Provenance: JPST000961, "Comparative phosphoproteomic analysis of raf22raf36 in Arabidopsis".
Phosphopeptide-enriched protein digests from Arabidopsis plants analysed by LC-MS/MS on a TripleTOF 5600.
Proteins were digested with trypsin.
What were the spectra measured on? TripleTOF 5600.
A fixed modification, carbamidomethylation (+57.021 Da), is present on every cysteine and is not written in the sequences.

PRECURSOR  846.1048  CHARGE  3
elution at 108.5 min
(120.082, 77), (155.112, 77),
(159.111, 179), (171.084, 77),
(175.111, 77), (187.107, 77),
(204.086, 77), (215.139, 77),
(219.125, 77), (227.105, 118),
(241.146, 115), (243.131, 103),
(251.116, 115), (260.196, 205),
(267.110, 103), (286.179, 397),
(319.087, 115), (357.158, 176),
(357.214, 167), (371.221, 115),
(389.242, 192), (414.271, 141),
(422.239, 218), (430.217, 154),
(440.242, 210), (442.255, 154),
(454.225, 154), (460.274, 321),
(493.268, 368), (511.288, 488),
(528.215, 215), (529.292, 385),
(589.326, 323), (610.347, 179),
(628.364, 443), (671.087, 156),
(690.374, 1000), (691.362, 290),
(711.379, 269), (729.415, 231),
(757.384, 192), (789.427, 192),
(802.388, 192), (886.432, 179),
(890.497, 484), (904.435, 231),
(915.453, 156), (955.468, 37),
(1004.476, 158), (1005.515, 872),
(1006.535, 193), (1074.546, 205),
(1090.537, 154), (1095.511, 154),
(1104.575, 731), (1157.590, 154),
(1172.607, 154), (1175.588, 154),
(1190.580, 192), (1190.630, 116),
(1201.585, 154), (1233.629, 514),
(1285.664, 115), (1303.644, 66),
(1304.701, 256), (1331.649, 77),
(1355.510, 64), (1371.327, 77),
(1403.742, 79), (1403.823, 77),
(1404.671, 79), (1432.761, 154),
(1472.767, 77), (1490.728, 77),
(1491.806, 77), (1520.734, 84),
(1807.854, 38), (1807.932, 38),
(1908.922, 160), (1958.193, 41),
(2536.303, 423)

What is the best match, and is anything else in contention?
1. SVVATAVTTDTSGIEVDTVTEAELK - 99%

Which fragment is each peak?
690.37 y6 | 1005.52 y9 | 1104.58 y10 | 1233.63 y11 | 511.29 b6-H2O | 890.50 y8 | 628.36 b7 | 286.18 b3 | 529.29 b6 | 589.33 y5 | 460.27 y4 | 729.42 b8 | 904.44 y17 2+ | 440.24 b5-H2O | 260.20 y2 | 389.24 y3 | 789.43 y7 | 1190.58 b13 | 159.11 a2 | 610.35 b7-H2O | 357.21 b4 | 1908.92 y18 | 1090.54 y21 2+ | 1175.59 y23 2+ | 371.22 y3-H2O | 1285.66 b14-H2O | 243.13 IE internal | 1403.74 y13 | 187.11 b2 | 215.14 IE-CO internal | 1472.77 y14-H2O | 1807.85 y17

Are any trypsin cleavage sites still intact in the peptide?
The peptide contains none.

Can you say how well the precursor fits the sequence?
A theoretical m/z of 846.1007 puts the error at +4.8 ppm.